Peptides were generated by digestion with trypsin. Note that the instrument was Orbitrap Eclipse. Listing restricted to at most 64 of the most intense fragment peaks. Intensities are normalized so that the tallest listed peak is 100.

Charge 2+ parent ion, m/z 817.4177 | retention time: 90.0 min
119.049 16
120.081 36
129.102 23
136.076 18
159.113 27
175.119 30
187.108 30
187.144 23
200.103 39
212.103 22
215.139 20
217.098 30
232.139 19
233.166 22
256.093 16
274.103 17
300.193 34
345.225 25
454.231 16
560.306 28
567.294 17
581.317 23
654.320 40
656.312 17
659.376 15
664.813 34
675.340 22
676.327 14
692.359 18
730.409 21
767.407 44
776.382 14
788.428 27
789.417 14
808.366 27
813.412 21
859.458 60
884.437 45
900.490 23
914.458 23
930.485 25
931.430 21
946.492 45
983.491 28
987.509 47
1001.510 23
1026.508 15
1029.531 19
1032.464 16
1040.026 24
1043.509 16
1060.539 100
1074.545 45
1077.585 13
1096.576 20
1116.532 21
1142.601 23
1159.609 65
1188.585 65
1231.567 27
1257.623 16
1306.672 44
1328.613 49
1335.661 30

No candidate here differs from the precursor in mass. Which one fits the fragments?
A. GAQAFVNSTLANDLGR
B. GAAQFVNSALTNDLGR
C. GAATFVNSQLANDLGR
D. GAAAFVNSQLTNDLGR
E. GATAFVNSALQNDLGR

Choice B, GAAQFVNSALTNDLGR.

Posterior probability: 0.99
Assignments: 120.081 F immonium, 175.119 y1, 200.103 b3, 232.139 y2, 345.225 y3, 675.340 y6, 788.428 y7, 859.458 y8, 946.492 y9, 1043.509 b11-NH3, 1060.539 b11, 1159.609 y11, 1306.672 y12